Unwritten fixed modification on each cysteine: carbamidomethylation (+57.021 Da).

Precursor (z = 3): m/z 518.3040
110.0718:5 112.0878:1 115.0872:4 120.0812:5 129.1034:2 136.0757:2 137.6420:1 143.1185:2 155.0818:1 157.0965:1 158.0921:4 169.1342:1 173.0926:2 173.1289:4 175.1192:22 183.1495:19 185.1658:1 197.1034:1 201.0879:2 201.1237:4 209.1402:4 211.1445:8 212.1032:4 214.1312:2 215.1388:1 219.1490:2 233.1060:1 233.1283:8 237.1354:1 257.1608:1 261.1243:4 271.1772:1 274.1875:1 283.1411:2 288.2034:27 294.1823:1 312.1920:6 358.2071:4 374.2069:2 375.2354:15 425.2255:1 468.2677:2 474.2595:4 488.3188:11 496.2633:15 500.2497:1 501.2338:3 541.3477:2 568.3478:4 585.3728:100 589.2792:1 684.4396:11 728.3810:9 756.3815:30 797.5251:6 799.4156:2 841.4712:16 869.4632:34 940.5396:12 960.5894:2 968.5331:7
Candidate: GRPNAPYLVPITVR
Match confidence: 0.70
Could also be: GRPNAPYLVPLTVR (confidence 0.30)
Leucine and isoleucine cannot be told apart here.
Marked peaks for the first candidate: 112.09 (imm. R-17) | 136.08 (imm. Y) | 158.09 (y1-17) | 173.13 (int. TV-28) | 175.12 (y1) | 183.15 (int. PI-28) | 197.10 (b2-17) | 201.12 (int. TV) | 211.14 (int. PI) | 212.10 (int. PN) | 214.13 (b2) | 215.14 (int. IT) | 233.13 (int. PY-28) | 257.16 (y2-17) | 261.12 (int. PY) | 274.19 (y2) | 283.14 (int. PNA) | 294.18 (int. PIT-18) | 312.19 (int. PIT) | 358.21 (y3-17) | 374.21 (int. PYL) | 375.24 (y3) | 425.23 (b4) | 468.27 (a5) | 488.32 (y4) | 496.26 (b5) | 568.35 (y5-17) | 585.37 (y5) | 684.44 (y6) | 728.38 (a7) | 756.38 (b7) | 797.53 (y7) | 841.47 (a8) | 869.46 (b8) | 940.54 (a9) | 960.59 (y8) | 968.53 (b9)

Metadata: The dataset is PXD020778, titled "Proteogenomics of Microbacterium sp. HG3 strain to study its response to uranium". organism=Microbacterium sp. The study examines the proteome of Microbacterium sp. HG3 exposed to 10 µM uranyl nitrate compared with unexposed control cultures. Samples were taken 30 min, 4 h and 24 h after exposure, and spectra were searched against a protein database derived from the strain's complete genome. Sample details: strain: HG3. Proteolysis: trypsin. The mass spectrometer was Q Exactive HF.